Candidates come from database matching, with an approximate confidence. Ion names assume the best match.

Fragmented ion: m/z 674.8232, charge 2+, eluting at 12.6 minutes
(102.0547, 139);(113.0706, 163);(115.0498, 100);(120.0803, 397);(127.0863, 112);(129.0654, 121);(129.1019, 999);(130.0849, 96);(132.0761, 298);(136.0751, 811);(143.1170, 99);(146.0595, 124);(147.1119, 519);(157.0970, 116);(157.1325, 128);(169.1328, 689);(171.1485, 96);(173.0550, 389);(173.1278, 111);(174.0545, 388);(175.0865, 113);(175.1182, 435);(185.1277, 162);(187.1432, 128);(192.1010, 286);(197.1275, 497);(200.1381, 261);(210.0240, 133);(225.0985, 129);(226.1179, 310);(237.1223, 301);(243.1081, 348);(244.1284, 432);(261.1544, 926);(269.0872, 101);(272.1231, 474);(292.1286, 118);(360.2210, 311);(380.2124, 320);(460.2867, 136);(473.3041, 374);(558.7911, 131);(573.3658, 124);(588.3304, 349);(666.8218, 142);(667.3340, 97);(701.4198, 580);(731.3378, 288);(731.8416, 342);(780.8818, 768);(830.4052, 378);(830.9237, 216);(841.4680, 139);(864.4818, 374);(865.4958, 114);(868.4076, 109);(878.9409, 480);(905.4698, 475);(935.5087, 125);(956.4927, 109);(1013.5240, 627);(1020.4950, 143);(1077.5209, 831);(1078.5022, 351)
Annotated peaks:
m/z 129.10: y1-H2O
m/z 130.08: y1-NH3
m/z 147.11: y1
m/z 173.06: b2
m/z 244.13: a3
m/z 261.15: y2
m/z 272.12: b3
m/z 360.22: y3
m/z 473.30: y4
m/z 588.33: y5
m/z 701.42: y6
m/z 841.47: y8-CH4SO
m/z 905.47: y8
m/z 956.49: y9-CH4SO
m/z 1013.52: y10-CH4SO
m/z 1020.50: y9
m/z 1077.52: y10
Suggested sequence: DGVGDGM[Oxidation]LDLVNK [very high]
Modified residues: oxidation on M7
Formula: C55H93N15O22S
Calculated monoisotopic mass: 1347.6340 Da
Precursor error: -1.6 ppm
Share of listed intensity explained: 40%
Bond coverage: 10 of 12
Organism: Dictyostelium discoideum
Order not fixed by the main ion series: D1-G2, G6-M7

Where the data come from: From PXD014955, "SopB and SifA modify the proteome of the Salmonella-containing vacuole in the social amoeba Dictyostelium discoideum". Species in the dataset: Dictyostelium discoideum and Salmonella enterica subsp. enterica serovar Typhimurium str. 14028S. Conditions of this sample: fraction: gel slice 3. Proteins were proteolysed with trypsin. Mass spectrometer: Q Exactive. Fragmentation method: HCD.